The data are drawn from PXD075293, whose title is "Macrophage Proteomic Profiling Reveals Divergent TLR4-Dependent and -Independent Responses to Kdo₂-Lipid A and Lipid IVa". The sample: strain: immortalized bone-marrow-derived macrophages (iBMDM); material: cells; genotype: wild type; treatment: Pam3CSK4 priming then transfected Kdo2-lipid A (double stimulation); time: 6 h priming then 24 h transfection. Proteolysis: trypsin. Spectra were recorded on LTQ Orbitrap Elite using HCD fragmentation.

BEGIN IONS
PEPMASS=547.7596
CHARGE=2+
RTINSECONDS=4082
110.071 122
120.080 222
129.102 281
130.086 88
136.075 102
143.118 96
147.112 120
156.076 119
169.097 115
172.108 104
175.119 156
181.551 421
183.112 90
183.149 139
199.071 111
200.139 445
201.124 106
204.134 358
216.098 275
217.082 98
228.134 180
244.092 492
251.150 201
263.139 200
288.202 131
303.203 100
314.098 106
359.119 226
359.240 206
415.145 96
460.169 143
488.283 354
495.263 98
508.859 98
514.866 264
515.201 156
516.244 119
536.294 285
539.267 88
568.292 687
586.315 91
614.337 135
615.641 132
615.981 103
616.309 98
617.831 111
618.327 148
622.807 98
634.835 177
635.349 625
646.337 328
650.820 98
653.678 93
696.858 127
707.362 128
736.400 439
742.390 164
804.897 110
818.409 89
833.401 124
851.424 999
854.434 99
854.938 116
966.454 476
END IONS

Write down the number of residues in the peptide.
The peptide has 9 residues.

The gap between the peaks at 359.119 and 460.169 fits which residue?
It works out to 101.050, which fits threonine (T) (residue mass 101.048).

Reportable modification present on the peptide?
Yes. Mods: carbamidomethylation on the N-terminus.

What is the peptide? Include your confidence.
(+57.02)-ADDTFEALR
Assignment confidence: 0.85

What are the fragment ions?
F immonium 120.080
y1+ 175.119
a2+ 216.098
b2+ 244.092
y2+ 288.202
b3+ 359.119
y3+ 359.240
b4+ 460.169
y4+ 488.283
y5-NH3+ 618.327
y5+ 635.349
y6+ 736.400
y7+ 851.424
y8+ 966.454

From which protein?
Elongin-B (Elob, P62869), residues 81 to 89.

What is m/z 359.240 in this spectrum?
That peak, m/z 359.240, is y3+: the last 3 residues (ALR), charge 1+.